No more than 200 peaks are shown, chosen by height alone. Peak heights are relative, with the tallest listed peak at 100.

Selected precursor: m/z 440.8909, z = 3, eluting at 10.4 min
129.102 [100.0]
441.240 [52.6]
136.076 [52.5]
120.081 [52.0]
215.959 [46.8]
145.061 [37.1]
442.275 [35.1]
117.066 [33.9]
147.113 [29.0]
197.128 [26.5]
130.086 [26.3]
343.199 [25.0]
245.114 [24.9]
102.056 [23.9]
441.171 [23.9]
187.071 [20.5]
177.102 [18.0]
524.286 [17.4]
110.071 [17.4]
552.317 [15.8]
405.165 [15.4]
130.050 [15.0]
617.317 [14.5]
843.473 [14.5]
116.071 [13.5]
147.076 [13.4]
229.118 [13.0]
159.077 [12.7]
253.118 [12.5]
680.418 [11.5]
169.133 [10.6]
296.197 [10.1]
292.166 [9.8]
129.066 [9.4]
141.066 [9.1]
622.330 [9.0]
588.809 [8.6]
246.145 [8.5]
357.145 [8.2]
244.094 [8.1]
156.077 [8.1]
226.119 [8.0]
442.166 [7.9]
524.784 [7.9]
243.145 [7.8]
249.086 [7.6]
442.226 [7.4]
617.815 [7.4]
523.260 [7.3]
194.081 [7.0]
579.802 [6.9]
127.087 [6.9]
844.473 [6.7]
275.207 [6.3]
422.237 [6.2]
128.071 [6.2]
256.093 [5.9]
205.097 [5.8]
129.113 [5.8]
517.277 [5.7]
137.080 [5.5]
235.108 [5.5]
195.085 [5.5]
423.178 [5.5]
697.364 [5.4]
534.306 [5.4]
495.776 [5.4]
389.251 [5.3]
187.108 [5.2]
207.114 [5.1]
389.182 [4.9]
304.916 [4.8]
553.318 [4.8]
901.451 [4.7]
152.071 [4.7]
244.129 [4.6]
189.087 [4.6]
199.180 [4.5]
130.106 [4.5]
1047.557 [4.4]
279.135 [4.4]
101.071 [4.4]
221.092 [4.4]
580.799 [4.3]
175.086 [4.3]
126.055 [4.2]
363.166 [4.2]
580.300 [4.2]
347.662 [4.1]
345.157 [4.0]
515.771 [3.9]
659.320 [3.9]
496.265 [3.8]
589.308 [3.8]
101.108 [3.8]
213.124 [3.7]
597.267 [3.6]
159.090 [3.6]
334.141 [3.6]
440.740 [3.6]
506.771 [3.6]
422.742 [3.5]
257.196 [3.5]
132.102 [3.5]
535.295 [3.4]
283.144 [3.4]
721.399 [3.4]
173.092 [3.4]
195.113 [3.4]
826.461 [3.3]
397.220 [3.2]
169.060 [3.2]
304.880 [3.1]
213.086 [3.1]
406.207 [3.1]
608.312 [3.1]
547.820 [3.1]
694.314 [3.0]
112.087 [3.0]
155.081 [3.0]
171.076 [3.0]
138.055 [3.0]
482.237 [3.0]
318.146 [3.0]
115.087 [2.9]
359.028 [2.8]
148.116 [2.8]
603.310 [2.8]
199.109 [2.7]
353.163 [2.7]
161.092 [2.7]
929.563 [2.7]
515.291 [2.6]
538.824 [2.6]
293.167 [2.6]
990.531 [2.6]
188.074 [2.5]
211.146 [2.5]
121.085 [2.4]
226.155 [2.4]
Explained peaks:
* 147.113 = y1
* 275.207 = y2
* 389.251 = y3
* 552.317 = y4
* 843.473 = y6
* 422.237 = y6^2
* 990.531 = y7
* 495.776 = y7^2
* 1047.557 = y8
* 524.286 = y8^2
* 588.809 = y9^2
* 617.317 = y10^2
* 145.061 = b2
* 129.102 = y1-H2O
* 130.086 = y1-NH3
* 257.196 = y2-H2O
* 534.306 = y4-H2O
* 515.771 = y8-NH3^2
* 579.802 = y9-H2O^2
* 608.312 = y10-H2O^2
* 256.093 = b3-H2O
* 117.066 = a2
* 244.094 = GEG internal
* 334.141 = EGF internal
* 406.207 = KYN internal
* 101.108 = immonium K
* 102.056 = immonium E
* 120.081 = immonium F
* 136.076 = immonium Y
* 121.085 = immonium F+i
* 137.080 = immonium Y+i
* 148.116 = y1+i
* 422.742 = y6^2+i
* 524.784 = y8^2+i
* 553.318 = y4+i
* 580.300 = y9-H2O^2+i
* 580.799 = y9-H2O^2+2i
* 589.308 = y9^2+i
* 617.815 = y10^2+i
* 844.473 = y6+i
Putative IDs:
  SGEGFYKYNKK 99%
Molecular formula: C61H89N15O18
Precursor error: -0.1 ppm
Cleavages seen: 9 of 10
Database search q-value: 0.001
Protein match: 3-hydroxyacyl-CoA dehydrogenase (HERILL_LOCUS12149, A0A7R8Z1A8)
Residues: 289-299
Organism: Hermetia illucens
Observed mass: 1319.651 Da
Residues whose order the peaks leave open: Y6-K7

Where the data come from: Species: Hermetia illucens. Sample details: material: whole larvae; time: fifth-instar larvae, 24 h after challenge; treatment: untreated control; extract: 8 M urea lysate, ultrafiltration filtrate (peptides). A protease was not used on the sample before the peptides were measured. Setup: Q Exactive HF-X, HCD.